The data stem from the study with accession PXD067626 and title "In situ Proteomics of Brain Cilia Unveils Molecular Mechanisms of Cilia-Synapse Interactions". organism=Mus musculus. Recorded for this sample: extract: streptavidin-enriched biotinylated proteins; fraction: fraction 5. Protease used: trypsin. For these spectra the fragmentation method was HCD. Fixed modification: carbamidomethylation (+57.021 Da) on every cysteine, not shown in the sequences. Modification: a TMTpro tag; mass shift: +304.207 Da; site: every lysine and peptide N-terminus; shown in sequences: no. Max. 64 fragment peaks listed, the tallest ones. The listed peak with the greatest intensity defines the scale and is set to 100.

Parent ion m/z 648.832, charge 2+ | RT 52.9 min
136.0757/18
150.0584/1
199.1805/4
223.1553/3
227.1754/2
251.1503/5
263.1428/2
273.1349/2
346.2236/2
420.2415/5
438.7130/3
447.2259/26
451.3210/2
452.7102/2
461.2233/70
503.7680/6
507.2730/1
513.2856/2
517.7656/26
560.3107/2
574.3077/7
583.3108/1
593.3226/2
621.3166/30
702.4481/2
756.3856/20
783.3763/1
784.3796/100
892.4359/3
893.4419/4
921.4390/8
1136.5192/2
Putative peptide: DSNYHLLM - secure
Modified residues: only the fixed ones
Formula: C51[13C]7H90N12[15N]2O17S
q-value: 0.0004
Fragment ions:
b4: 784.3796
b5++: 461.2233
b3: 621.3166
b6++: 517.7656
a4: 756.3856
imm. Y: 136.0757
b5: 921.4390
b7++: 574.3077
b1: 420.2415
internal HL: 251.1503
a5: 893.4419
internal LL-CO: 199.1805
internal HL-CO: 223.1553
internal LL: 227.1754
y4: 513.2856
a3: 593.3226
b5-NH3++: 452.7102
y2: 263.1428
b2: 507.2730
y1: 150.0584